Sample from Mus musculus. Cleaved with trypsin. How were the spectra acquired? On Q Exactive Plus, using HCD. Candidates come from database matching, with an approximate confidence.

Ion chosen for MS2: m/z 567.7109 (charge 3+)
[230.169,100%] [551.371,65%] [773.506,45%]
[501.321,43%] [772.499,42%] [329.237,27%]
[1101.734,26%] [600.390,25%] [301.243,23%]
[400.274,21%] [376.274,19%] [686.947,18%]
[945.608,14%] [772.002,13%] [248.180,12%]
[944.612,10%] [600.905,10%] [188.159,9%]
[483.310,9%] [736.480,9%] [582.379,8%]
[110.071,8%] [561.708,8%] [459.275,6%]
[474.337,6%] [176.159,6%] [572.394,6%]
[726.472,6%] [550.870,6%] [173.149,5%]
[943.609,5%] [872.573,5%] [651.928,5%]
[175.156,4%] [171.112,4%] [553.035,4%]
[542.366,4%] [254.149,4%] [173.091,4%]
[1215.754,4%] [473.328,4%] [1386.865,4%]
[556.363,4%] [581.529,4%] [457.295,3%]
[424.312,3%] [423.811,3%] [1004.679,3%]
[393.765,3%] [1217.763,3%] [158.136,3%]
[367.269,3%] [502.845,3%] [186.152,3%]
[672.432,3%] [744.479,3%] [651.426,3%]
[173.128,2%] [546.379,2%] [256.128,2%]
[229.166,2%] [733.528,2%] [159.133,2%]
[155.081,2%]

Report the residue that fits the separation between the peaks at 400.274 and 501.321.
Gap: 101.047 | Match: threonine (T) | Residue mass: 101.048

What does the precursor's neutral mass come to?
1700.111 Da. Working: subtract the proton mass 1.00728 from the m/z, then multiply by 3.

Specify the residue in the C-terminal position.
It is lysine (K).

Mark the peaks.
376.274,y1 +K[+229.1629]
733.528,y2 +K[+229.1629]
367.269,y2++
423.811,y3++ +L
474.337,y4++ +T
1004.679,y5 +G
502.845,y5++
1101.734,y6 +P
551.371,y6++
600.905,y7++ +V
651.426,y8++ +T
686.947,y9++ +A
329.237,b1 +[+229.1629]-V
400.274,b2 +A
501.321,b3 +T
600.390,b4 +V
542.366,y6-H2O++
483.310,b3-H2O
582.379,b4-H2O
301.243,a1
473.328,a3
572.394,a4
561.708,prec-H2O+++
155.081,internal-PG
173.091,internal-AT
254.149,internal-VPG
256.128,internal-PGT
726.472,internal-PGTLK[+229.1629]
230.169,intact tag
424.312,y3++ isotope
651.928,y8++ isotope

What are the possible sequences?
[+229.1629]-VATVPGTLK[+229.1629]K[+229.1629] (near certain)

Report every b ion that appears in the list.
b1, b2, b3 and b4.

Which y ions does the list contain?
y1, y2, y3, y4, y5, y6, y7, y8 and y9.

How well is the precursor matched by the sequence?
Against the calculated m/z of 567.7129, the error is -3.5 ppm.

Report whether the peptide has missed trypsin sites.
1, C-terminal to K9.